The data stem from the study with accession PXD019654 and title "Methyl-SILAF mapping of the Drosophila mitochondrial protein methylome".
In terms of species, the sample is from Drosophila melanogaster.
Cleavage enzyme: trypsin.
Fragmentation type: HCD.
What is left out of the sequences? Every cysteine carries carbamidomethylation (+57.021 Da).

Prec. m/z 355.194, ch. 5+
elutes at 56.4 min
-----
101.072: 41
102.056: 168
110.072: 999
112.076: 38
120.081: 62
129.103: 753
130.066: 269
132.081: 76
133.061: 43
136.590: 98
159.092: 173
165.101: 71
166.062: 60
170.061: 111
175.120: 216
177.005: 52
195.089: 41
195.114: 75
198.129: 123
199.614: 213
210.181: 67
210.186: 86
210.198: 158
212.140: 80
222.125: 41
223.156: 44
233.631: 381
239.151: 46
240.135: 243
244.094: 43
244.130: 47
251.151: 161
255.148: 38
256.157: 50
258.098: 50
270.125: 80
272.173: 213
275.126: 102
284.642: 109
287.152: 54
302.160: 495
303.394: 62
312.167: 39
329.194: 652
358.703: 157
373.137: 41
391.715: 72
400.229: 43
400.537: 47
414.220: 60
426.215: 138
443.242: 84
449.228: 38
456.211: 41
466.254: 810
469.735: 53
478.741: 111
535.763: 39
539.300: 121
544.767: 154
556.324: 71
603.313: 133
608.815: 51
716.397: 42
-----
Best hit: KQWLKDQELHHGPR (99%)
Calculated mass: 1770.9278 Da; Explained intensity: 70%; Bonds covered: 10 of 13; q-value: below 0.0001; Order not shown by the fragments: K1-W3, Q7-E8
Fragment assignments: 101.072 Imm-Q; 102.056 Imm-E; 110.072 Imm-H; 136.590 y(2)++; 159.092 Imm-W; 165.101 y(3)++; 175.120 y(1); 195.089 HG internal; 222.125 b(3)++; 223.156 LH-CO internal; 233.631 y(4)++; 239.151 b(2)-H2O; 240.135 b(2)-NH3; 244.094 DQ internal; 244.130 KD internal; 251.151 LH internal; 255.148 y(2)-NH3; 272.173 y(2); 275.126 HH internal; 302.160 y(5)++; 312.167 y(3)-NH3; 329.194 y(3); 358.703 y(6)++; 373.137 DQE internal; 391.715 b(6)-NH3++; 400.229 b(6)++; 414.220 y(7)-H2O++; 426.215 b(3)-NH3; 443.242 b(3); 449.228 y(4)-NH3; 466.254 y(4); 478.741 y(8)-NH3++; 535.763 y(9)-H2O++; 539.300 b(4)-NH3; 544.767 y(9)++; 556.324 b(4); 603.313 y(5); 608.815 y(10)++; 716.397 y(6)